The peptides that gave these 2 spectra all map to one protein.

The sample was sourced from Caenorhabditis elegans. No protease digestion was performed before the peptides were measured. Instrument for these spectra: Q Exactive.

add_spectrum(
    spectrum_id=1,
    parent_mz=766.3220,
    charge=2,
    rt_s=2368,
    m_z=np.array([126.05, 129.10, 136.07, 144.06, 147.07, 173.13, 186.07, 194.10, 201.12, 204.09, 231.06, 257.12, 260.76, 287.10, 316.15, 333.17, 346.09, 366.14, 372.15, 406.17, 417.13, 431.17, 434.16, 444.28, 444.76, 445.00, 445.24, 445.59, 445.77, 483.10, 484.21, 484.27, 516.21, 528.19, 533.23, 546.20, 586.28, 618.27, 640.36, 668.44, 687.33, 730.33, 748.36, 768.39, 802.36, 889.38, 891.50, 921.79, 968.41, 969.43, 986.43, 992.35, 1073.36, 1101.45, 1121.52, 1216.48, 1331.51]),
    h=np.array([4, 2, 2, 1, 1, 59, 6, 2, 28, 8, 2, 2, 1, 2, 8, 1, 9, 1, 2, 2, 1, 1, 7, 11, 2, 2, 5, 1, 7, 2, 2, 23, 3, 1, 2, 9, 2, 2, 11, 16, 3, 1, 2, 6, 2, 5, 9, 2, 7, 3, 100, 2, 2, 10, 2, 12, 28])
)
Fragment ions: 257.12 [y2], 372.15 [y3], 586.28 [y5], 687.33 [y6], 802.36 [y7], 889.38 [y8], 986.43 [y9], 1101.45 [y10], 1216.48 [y11], 1331.51 [y12], 201.12 [b2], 316.15 [b3], 431.17 [b4], 546.20 [b5], 968.41 [y9-H2O], 528.19 [b5-H2O], 173.13 [a2], 231.06 [internal DD], 346.09 [internal DDD]
Top hit: SIDDDPSDTTIDHT
Confidence: 0.99

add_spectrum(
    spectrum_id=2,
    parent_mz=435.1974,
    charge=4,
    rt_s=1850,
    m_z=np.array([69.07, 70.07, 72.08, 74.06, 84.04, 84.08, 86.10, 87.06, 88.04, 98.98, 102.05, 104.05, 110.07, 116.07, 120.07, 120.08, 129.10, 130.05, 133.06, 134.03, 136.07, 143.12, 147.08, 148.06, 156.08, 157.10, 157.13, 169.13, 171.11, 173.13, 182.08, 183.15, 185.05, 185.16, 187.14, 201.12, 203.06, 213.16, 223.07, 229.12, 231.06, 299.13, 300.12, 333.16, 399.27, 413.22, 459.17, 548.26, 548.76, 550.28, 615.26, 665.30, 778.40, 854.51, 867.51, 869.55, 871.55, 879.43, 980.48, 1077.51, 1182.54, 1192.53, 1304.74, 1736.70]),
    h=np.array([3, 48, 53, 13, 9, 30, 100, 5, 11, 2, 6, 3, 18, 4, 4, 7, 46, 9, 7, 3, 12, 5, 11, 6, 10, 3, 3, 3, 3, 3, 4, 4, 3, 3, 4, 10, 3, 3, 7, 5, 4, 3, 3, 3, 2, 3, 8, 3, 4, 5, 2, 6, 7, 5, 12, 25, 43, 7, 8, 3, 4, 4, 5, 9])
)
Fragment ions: 156.08 [y1], 413.22 [y3], 550.28 [y4], 665.30 [y5], 333.16 [y5++], 778.40 [y6], 879.43 [y7], 980.48 [y8], 548.26 [y9++], 1182.54 [y10], 229.12 [b2], 459.17 [b4], 1077.51 [y9-H2O], 201.12 [a2], 300.12 [internal DPS], 70.07 [Imm-P], 74.06 [Imm-T], 86.10 [Imm-L/I], 88.04 [Imm-D], 110.07 [Imm-H]
Top hit: IDDDPSDTTIDHTRH
Confidence: 0.99

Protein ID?
Filaggrin-like (CELE_F40F8.5, H2L2A2).

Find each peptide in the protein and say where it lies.
SIDDDPSDTTIDHT (174-187), IDDDPSDTTIDHTRH (175-189).

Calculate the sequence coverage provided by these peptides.
They account for 16 of the protein's 448 residues (4%).